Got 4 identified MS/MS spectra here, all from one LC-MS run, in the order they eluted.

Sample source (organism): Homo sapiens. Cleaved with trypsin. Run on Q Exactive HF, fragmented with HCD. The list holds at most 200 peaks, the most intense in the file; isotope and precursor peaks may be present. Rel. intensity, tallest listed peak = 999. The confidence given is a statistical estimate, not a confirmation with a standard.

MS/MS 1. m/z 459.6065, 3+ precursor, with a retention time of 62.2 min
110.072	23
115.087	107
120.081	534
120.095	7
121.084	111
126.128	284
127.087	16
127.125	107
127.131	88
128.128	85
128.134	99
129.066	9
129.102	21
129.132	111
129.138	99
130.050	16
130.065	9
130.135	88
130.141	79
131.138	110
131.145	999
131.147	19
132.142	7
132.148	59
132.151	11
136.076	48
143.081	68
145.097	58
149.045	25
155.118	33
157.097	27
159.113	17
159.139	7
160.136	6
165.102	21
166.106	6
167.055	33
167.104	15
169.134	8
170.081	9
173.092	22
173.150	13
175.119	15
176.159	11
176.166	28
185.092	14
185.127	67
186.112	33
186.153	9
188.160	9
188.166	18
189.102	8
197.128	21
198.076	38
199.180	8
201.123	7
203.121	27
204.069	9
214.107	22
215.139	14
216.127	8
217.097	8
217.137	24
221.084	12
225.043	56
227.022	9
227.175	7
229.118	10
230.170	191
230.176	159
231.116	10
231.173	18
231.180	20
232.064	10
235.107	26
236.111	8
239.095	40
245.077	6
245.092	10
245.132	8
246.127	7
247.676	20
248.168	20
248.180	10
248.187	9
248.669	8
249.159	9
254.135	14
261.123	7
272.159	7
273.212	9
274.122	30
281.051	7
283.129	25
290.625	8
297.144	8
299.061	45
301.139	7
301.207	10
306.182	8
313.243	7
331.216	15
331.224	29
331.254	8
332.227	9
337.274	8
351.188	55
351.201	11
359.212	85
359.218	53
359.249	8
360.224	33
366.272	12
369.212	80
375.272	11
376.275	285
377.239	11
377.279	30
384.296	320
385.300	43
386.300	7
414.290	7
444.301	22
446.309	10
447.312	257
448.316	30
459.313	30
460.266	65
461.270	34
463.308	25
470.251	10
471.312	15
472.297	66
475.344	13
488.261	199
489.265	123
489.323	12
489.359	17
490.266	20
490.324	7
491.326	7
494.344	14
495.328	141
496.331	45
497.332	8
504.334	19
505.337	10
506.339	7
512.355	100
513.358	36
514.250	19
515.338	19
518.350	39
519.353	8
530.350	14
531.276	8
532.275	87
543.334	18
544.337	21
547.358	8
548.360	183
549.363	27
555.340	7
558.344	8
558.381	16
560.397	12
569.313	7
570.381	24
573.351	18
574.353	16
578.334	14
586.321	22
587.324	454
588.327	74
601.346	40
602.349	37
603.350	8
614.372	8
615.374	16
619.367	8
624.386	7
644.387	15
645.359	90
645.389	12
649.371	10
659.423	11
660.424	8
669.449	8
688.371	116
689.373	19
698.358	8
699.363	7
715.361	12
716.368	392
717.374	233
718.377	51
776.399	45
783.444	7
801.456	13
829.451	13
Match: [TMT6plex]-ELDEITAK[TMT6plex] (high)
Calculated monoisotopic mass: 1375.7964 Da
Intensity explained: 51%
Residues whose order the peaks leave open: none
Ion assignments: 126.128 reporter | 127.125 reporter | 127.131 reporter | 128.128 reporter | 128.134 reporter | 129.132 reporter | 129.138 reporter | 130.135 reporter | 130.141 reporter | 131.138 reporter | 131.145 reporter | 131.147 reporter | 132.142 reporter+i | 132.148 reporter+i | 230.170 tag ion | 231.173 tag ion+i | 331.216 a1 | 331.224 y4^2 | 359.212 b1 | 359.249 y1-17 | 376.275 y1 | 377.279 y1+i | 444.301 a2 | 447.312 y2 | 448.316 y2+i | 472.297 b2 | 530.350 y3-18 | 548.360 y3 | 549.363 y3+i | 569.313 b3-18 | 587.324 b3 | 588.327 b3+i | 688.371 a4 | 689.373 a4+i | 698.358 b4-18 | 699.363 b4-18+i | 716.368 b4 | 717.374 b4+i | 718.377 b4+2i | 801.456 a5 | 829.451 b5

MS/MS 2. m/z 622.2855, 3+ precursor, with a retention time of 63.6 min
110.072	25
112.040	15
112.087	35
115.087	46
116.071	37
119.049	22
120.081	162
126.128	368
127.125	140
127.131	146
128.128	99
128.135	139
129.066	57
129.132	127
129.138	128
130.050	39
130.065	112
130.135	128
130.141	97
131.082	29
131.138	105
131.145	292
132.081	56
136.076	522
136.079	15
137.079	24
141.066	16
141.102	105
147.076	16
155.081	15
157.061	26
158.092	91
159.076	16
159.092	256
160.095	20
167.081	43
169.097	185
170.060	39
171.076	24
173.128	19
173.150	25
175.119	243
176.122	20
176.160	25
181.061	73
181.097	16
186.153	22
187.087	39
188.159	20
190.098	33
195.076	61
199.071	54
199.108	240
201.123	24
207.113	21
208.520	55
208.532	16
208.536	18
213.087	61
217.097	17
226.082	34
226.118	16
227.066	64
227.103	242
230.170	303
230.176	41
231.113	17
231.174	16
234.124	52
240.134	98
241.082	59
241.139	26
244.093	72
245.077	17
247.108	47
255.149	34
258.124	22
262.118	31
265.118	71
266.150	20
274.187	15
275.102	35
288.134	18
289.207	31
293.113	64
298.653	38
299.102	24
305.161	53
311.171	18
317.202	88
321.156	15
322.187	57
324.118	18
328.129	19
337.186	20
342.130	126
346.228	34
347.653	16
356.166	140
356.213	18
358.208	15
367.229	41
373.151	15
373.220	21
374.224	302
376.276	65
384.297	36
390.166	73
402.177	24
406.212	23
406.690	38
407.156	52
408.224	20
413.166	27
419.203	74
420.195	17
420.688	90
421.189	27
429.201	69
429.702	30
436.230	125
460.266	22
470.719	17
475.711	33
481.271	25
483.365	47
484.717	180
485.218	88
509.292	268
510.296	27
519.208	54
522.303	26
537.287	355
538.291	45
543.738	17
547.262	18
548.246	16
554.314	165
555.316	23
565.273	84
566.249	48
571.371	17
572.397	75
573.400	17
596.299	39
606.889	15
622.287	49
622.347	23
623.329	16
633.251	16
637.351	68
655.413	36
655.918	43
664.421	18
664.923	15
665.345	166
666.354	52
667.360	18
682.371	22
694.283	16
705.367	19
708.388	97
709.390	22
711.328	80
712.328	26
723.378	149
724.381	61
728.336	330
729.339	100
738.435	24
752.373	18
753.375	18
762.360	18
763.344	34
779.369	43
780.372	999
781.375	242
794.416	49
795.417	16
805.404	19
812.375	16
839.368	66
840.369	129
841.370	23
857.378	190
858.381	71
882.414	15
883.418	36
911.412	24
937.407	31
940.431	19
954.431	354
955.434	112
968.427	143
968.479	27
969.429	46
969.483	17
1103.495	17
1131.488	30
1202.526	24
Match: [TMT6plex]-SGYQDMPEYENFR (high)
Calculated monoisotopic mass: 1863.8301 Da
Intensity explained: 61%
Residues whose order the peaks leave open: none
Ion assignments: 112.087 immonium R-17 | 120.081 immonium F | 126.128 reporter | 127.125 reporter | 127.131 reporter | 128.128 reporter | 128.135 reporter | 129.132 reporter | 129.138 reporter | 130.135 reporter | 130.141 reporter | 131.138 reporter | 131.145 reporter | 136.076 immonium Y | 137.079 immonium Y+i | 158.092 y1-17 | 175.119 y1 | 176.122 y1+i | 199.108 int. PE-28 | 227.103 int. PE | 230.170 tag ion | 231.174 tag ion+i | 234.124 int. NF-28 | 244.093 int. QD | 262.118 int. NF | 265.118 int. EY-28 | 275.102 int. EY-18 | 289.207 a1 | 293.113 int. EY | 305.161 y2-17 | 317.202 b1 | 322.187 y2 | 346.228 a2 | 356.213 b2-18 | 374.224 b2 | 390.166 int. PEY | 407.156 int. YQD | 419.203 y3-17 | 436.230 y3 | 509.292 a3 | 510.296 a3+i | 519.208 int. PEYE | 537.287 b3 | 538.291 b3+i | 547.262 y4-18 | 548.246 y4-17 | 565.273 y4 | 622.287 p^3 | 633.251 int. PEYEN | 637.351 a4 | 665.345 b4 | 666.354 b4+i | 667.360 b4+2i | 728.336 y5 | 729.339 y5+i | 752.373 a5 | 762.360 b5-18 | 763.344 b5-17 | 780.372 b5 | 781.375 b5+i | 839.368 y6-18 | 857.378 y6 | 858.381 y6+i | 883.418 a6 | 911.412 b6 | 937.407 y7-17 | 954.431 y7 | 955.434 y7+i

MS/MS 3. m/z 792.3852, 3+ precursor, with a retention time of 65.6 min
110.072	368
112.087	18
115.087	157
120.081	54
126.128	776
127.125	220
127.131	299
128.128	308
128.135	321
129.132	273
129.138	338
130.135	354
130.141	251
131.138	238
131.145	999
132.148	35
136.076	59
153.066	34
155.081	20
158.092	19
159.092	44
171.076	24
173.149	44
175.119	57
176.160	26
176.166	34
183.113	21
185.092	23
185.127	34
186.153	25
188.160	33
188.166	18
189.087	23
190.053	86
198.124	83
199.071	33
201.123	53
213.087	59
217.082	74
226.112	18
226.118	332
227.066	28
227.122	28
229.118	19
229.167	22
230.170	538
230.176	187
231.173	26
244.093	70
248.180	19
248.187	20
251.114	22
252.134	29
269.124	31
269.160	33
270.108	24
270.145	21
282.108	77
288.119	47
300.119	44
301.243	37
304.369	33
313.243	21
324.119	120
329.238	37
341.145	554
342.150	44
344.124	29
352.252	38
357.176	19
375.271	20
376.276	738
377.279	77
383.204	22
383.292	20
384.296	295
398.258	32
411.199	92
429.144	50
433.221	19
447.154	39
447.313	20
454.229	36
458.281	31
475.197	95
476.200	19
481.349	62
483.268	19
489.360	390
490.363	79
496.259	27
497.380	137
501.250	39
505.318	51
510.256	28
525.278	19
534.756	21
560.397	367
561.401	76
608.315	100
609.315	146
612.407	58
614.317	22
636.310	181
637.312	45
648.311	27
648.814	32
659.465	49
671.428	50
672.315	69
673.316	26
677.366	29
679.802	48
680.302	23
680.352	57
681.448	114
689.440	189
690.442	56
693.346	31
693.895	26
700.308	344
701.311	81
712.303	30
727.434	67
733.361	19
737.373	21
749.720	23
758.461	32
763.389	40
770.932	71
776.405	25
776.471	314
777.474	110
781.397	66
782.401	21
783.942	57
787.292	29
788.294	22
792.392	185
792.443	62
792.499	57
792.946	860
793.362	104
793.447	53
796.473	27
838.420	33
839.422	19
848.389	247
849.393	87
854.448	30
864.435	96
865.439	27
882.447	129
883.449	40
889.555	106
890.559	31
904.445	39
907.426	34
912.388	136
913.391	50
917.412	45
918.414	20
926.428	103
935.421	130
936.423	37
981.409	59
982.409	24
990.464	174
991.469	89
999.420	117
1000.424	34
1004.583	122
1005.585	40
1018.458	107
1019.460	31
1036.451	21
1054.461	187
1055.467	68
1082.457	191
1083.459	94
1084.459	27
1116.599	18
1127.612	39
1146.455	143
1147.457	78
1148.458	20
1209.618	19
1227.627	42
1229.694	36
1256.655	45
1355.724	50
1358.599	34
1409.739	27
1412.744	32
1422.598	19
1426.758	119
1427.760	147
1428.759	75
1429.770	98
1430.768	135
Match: [Acetyl]-M[Oxidation]ERPQPDSM[Oxidation]PQDLSEALK[TMT6plex] (high)
Calculated monoisotopic mass: 2374.1348 Da
Intensity explained: 58%
Residues whose order the peaks leave open: E2-R3, P4-Q5, P6-D7, P10-Q11
Ion assignments: 112.087 immonium R-17 | 126.128 reporter | 127.125 reporter | 127.131 reporter | 128.128 reporter | 128.135 reporter | 129.132 reporter | 129.138 reporter | 130.135 reporter | 130.141 reporter | 131.138 reporter | 131.145 reporter | 132.148 reporter+i | 190.053 b1 | 230.170 tag ion | 231.173 tag ion+i | 270.108 int. SEA-18 | 282.108 int. PDS-18 | 288.119 int. SEA | 300.119 int. PDS | 341.145 int. QPD | 342.150 int. QPD+i | 357.176 int. QDL | 376.276 y1 | 377.279 y1+i | 383.204 int. ERP | 411.199 b3-64 | 447.154 int. PDSM[Oxidation] | 454.229 int. PQDL | 475.197 b3 | 476.200 b3+i | 489.360 y2 | 490.363 y2+i | 560.397 y3 | 561.401 y3+i | 636.310 b5-64 | 637.312 b5-64+i | 671.428 y4-18 | 672.315 a5 | 673.316 a5+i | 680.352 y10-17^2 | 689.440 y4 | 690.442 y4+i | 700.308 b5 | 701.311 b5+i | 733.361 b6-64 | 758.461 y5-18 | 776.471 y5 | 777.474 y5+i | 838.420 y13^2 | 848.389 b7-64 | 849.393 b7-64+i | 889.555 y6 | 890.559 y6+i | 912.388 b7 | 913.391 b7+i | 935.421 b8-64 | 936.423 b8-64+i | 981.409 b8-18 | 982.409 b8-18+i | 999.420 b8 | 1000.424 b8+i | 1004.583 y7 | 1005.585 y7+i | 1082.457 b9-64 | 1083.459 b9-64+i | 1084.459 b9-64+2i | 1146.455 b9 | 1147.457 b9+i | 1148.458 b9+2i | 1229.694 y9 | 1422.598 b12-64

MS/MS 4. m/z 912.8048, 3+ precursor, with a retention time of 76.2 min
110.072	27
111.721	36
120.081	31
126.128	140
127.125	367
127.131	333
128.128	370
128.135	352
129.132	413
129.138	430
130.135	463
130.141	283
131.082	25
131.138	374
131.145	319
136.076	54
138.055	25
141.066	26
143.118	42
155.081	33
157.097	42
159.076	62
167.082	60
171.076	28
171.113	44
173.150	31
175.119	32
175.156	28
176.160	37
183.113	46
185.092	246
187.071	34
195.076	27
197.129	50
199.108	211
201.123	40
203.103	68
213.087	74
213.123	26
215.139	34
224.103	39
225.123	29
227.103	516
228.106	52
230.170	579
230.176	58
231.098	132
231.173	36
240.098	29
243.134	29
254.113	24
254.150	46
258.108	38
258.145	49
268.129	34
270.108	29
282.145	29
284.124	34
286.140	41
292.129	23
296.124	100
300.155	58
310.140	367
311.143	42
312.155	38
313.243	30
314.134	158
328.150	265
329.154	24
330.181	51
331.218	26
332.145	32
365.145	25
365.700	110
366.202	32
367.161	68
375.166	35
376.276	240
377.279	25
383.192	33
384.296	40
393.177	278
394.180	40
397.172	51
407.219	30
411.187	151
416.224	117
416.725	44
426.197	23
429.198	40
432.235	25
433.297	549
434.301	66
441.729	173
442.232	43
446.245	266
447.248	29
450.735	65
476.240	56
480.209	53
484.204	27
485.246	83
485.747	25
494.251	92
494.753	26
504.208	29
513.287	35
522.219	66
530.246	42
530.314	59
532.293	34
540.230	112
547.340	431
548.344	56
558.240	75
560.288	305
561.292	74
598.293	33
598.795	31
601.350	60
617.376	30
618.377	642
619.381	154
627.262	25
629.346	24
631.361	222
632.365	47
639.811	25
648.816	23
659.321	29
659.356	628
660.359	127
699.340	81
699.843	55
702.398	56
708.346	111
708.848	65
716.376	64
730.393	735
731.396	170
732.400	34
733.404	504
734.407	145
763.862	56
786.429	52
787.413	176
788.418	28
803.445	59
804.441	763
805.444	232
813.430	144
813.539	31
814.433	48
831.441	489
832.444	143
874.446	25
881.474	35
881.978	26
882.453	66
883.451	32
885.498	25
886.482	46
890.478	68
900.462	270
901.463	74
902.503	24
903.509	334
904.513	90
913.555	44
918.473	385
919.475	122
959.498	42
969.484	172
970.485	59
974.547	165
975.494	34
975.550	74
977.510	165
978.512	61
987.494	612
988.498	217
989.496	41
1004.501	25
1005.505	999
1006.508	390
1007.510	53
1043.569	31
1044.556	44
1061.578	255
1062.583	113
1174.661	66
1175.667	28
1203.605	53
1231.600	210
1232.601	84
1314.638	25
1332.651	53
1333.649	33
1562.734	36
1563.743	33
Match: [TMT6plex]-TDNVATSSPETTEISAVADANGK[TMT6plex] (high)
Calculated monoisotopic mass: 2735.3867 Da
Intensity explained: 83%
Residues whose order the peaks leave open: P9-E10, T12-E13
Ion assignments: 126.128 reporter | 127.125 reporter | 127.131 reporter | 128.128 reporter | 128.135 reporter | 129.132 reporter | 129.138 reporter | 130.135 reporter | 130.141 reporter | 131.082 int. SA-28 | 131.138 reporter | 131.145 reporter | 141.066 int. SA-18 | 143.118 int. VA-28 | 157.097 int. SP-28 | 159.076 int. SA | 167.082 int. SP-18 | 171.113 int. VA | 183.113 int. IS-18 | 185.092 int. SP | 187.071 int. AD | 199.108 int. PE-28 | 201.123 int. IS | 203.103 int. TT | 213.087 int. ET-18 | 215.139 int. EI-28 | 225.123 int. EI-18 | 227.103 int. PE | 228.106 int. PE+i | 230.170 tag ion | 231.098 int. ET | 231.173 tag ion+i | 243.134 int. EI | 258.108 int. ADA | 258.145 int. SAV | 286.140 int. VAD | 296.124 int. SPE-18 | 310.140 int. PET-18 | 311.143 int. PET-18+i | 314.134 int. SPE | 328.150 int. PET | 329.154 int. PET+i | 331.218 b1 | 332.145 int. ETT | 376.276 y1 | 377.279 y1+i | 429.198 int. PETT | 433.297 y2 | 434.301 y2+i | 446.245 b2 | 447.248 b2+i | 530.314 y3-17 | 532.293 a3 | 547.340 y3 | 548.344 y3+i | 558.240 int. PETTE | 560.288 b3 | 561.292 b3+i | 601.350 y4-17 | 618.377 y4 | 619.381 y4+i | 631.361 a4 | 632.365 a4+i | 659.356 b4 | 660.359 b4+i | 702.398 a5 | 716.376 y5-17 | 730.393 b5 | 731.396 b5+i | 732.400 b5+2i | 733.404 y5 | 734.407 y5+i | 786.429 y6-18 | 787.413 y6-17 | 788.418 y6-17+i | 803.445 a6 | 804.441 y6 | 805.444 y6+i | 813.430 b6-18 | 814.433 b6-18+i | 831.441 b6 | 832.444 b6+i | 885.498 y7-18 | 886.482 y7-17 | 890.478 a7 | 900.462 b7-18 | 901.463 b7-18+i | 903.509 y7 | 904.513 y7+i | 918.473 b7 | 919.475 b7+i | 974.547 y8 | 975.550 y8+i | 977.510 a8 | 978.512 a8+i | 987.494 b8-18 | 988.498 b8-18+i | 989.496 b8-18+2i | 1005.505 b8 | 1006.508 b8+i | 1007.510 b8+2i | 1043.569 y9-18 | 1044.556 y9-17 | 1061.578 y9 | 1062.583 y9+i | 1174.661 y10 | 1175.667 y10+i | 1203.605 y22^2 | 1231.600 b10 | 1232.601 b10+i | 1314.638 b11-18 | 1332.651 b11 | 1333.649 b11+i | 1562.734 b13 | 1563.743 b13+i